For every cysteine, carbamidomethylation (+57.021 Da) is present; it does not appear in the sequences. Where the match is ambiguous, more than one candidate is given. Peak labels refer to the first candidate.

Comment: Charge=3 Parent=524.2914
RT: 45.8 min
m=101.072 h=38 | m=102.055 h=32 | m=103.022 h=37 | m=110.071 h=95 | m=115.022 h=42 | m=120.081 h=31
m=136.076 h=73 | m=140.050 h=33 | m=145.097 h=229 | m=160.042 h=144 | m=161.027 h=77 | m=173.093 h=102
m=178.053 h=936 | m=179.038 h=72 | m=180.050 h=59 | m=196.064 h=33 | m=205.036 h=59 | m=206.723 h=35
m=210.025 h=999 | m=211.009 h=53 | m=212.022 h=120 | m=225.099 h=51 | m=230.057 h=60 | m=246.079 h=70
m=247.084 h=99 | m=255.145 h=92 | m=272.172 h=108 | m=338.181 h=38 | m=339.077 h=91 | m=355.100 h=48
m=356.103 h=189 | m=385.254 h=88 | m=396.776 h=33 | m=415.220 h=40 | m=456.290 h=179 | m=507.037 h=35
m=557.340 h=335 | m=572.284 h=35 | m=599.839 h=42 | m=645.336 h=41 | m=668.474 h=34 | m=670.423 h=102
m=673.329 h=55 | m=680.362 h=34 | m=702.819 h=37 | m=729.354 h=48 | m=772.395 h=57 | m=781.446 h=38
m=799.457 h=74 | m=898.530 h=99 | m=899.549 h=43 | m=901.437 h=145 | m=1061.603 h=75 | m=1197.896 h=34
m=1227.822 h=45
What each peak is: imm E 102.055; imm H 110.071; imm Y 136.076; a2 145.097; b2 173.093; y2-NH3 255.145; y2 272.172; int. LSH 338.181; y3 385.254; int. EITA 415.220; y4 456.290; y5 557.340; y10^2 599.839; a6 645.336; y6 670.423; b6 673.329; b7 772.395; y7-H2O 781.446; y7 799.457; y8 898.530; b8 901.437; y9 1061.603
Putative peptide: TALSHYVEITALPR (high)
Mods: none | Chemical formula: C71H115N19O21 | Monoisotopic mass: 1569.8515 Da | Precursor mass error: +0.6 ppm | Share of listed intensity explained: 36% | Order not fixed by the main ion series: T1-A2, L3-S4, P13-R14

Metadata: Digestion: trypsin. Mass spectrometer Q Exactive, fragmentation HCD.